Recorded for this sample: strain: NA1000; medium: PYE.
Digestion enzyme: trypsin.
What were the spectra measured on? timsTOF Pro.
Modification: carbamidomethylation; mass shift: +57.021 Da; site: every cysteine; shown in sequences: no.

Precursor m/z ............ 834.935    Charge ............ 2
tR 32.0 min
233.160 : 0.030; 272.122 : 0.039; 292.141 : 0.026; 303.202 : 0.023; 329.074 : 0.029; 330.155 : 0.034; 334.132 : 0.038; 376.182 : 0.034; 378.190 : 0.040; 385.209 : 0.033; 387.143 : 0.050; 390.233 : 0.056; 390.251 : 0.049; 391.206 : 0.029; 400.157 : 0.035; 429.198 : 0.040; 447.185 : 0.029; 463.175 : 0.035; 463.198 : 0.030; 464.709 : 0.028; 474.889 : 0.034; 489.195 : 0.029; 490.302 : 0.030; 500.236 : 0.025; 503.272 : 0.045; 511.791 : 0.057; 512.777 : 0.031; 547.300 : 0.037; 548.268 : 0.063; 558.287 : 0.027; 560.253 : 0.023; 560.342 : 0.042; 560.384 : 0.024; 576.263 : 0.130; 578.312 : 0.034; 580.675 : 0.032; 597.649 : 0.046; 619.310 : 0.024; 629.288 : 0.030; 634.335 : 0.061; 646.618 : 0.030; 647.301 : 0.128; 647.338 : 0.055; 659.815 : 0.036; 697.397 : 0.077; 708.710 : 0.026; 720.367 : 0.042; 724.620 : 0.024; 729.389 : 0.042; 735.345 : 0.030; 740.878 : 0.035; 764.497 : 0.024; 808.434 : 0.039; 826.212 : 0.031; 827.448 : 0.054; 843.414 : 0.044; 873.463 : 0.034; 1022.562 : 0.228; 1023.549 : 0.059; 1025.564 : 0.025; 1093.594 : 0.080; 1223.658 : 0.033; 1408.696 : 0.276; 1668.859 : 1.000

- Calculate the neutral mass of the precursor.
  In daltons, 1667.855, from (m/z − 1.00728) × 2.

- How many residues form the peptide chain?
  Residue count: 16.

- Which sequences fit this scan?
  1. LFDAEAPVEHAVSVGK 0.99

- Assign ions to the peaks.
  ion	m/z
a2	233.16
internal AEA	272.12
y3	303.20
b3	376.18
y4	390.23
y10-NH3++	503.27
y10++	511.79
y11++	547.30
a5	548.27
y6	560.34
b5	576.26
a6	619.31
b6-H2O	629.29
b6	647.30
y13++	647.34
y7	697.40
y8-H2O	808.43
b8	843.41
y10	1022.56
y11	1093.59
y14	1408.70
prec	1668.86

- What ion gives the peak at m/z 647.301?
  The ion b6 accounts for m/z 647.301: the first 6 residues (LFDAEA), charge 1+.

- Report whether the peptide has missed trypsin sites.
  No.

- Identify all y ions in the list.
  y3, y4, y6, y7, y10, y11, y13 and y14.